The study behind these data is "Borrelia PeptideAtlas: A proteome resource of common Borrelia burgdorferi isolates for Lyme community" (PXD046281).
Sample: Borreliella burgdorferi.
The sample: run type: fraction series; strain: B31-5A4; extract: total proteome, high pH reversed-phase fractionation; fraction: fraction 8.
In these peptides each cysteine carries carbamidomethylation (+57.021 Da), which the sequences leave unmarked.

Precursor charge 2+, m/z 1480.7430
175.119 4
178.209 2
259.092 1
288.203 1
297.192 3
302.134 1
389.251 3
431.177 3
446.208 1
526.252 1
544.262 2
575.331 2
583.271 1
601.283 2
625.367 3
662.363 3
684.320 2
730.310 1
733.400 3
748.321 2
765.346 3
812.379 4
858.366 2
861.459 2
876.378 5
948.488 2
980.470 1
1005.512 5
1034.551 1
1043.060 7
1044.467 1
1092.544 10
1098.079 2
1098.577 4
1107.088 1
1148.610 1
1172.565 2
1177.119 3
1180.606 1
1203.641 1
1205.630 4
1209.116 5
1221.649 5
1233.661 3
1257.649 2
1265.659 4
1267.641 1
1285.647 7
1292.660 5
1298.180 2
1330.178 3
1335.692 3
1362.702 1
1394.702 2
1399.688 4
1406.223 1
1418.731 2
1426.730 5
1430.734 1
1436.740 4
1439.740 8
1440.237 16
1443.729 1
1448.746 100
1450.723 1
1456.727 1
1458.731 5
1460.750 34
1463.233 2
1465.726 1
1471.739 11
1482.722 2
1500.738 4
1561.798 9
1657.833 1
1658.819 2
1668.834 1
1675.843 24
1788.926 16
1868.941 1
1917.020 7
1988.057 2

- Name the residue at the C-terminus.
  R, arginine.

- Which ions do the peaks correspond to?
  175.12 y(1)
259.09 internal EE
288.20 y(2)
297.19 internal PAK
302.13 b(3)
389.25 y(3)
431.18 b(4)
446.21 internal LGM[Oxidation]Q
526.25 b(5)-18
544.26 b(5)
575.33 y(4)
583.27 b(6)-18
601.28 b(6)
625.37 internal PAKINT
662.36 y(5)
684.32 b(7)-64
730.31 b(7)-18
733.40 y(6)
748.32 b(7)
812.38 b(8)-64
858.37 b(8)-18
861.46 y(7)
876.38 b(8)
948.49 y(8)
980.47 b(10)-64
1005.51 y(9)
1034.55 y(20)-17^2
1043.06 y(20)^2
1044.47 b(10)
1092.54 y(10)
1098.08 y(21)-18^2
1098.58 y(21)-17^2
1107.09 y(21)^2
1148.61 y(22)-64^2
1172.57 b(11)
1177.12 y(23)-64^2
1180.61 y(22)^2
1205.63 y(11)
1209.12 y(23)^2
1221.65 b(12)-64
1233.66 y(24)-64^2
1257.65 a(12)
1265.66 y(24)^2
1267.64 b(12)-18
1285.65 b(12)
1292.66 y(12)
1298.18 y(25)-64^2
1330.18 y(25)^2
1335.69 b(13)-64
1362.70 y(26)-64^2
1394.70 y(26)^2
1399.69 b(13)
1436.74 b(14)-64
1443.73 y(14)-17
1448.75 parent-64^2
1460.75 y(14)
1471.74 parent-18^2
1482.72 b(14)-18
1500.74 b(14)
1561.80 y(15)
1657.83 y(16)-18
1658.82 y(16)-17
1668.83 b(16)
1675.84 y(16)
1788.93 y(17)
1868.94 b(18)
1917.02 y(18)
1988.06 y(19)

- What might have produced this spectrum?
  TAEELGM[Oxidation]QPAKINTPASLSGSQASWTLR
Certainty: 0.99

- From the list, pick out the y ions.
  y1, y2, y3, y4, y5, y6, y7, y8, y9, y10, y11, y12, y14, y15, y16, y17, y18, y19, y20, y21, y22, y23, y24, y25 and y26.